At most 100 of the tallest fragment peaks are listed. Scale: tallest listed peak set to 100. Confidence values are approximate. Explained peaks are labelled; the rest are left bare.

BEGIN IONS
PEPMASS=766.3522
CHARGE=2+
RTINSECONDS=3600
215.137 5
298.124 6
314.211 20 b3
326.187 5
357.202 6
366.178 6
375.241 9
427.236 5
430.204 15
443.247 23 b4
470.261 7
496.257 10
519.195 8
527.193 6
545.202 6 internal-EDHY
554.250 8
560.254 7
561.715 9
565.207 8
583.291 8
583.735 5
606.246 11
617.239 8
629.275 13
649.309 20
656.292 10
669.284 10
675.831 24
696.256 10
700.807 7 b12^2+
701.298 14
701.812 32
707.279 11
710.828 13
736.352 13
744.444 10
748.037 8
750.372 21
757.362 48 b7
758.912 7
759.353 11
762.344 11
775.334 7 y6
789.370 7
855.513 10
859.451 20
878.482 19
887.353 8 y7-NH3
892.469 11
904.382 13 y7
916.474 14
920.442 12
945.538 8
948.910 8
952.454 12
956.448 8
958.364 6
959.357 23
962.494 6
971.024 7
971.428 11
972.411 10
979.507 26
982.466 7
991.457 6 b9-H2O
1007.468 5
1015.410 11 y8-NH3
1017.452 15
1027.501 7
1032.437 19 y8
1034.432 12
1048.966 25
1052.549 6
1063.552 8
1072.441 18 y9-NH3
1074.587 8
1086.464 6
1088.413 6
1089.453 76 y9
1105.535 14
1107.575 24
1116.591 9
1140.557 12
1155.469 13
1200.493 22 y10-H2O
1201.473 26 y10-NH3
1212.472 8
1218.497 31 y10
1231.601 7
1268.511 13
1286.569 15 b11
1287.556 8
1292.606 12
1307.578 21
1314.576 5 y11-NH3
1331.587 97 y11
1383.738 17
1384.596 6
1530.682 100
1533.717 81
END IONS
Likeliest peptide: SLLEGQEDHYNNL
P(correct): 0.99
Mods: none; Formula: C65H98N18O25; Calculated monoisotopic mass: 1530.6951 Da; Mass error: -3.4 ppm; Intensity explained: 30%; Cleavages seen: 8 of 12; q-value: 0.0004; From protein: Keratin, type I cytoskeletal 19 (KRT19, P08727); Protein positions: 382-394; Residues the ladder does not order: S1-L2, D8-N11

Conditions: Sample organism: Homo sapiens. Cleaved with trypsin. The instrument was timsTOF Pro 2.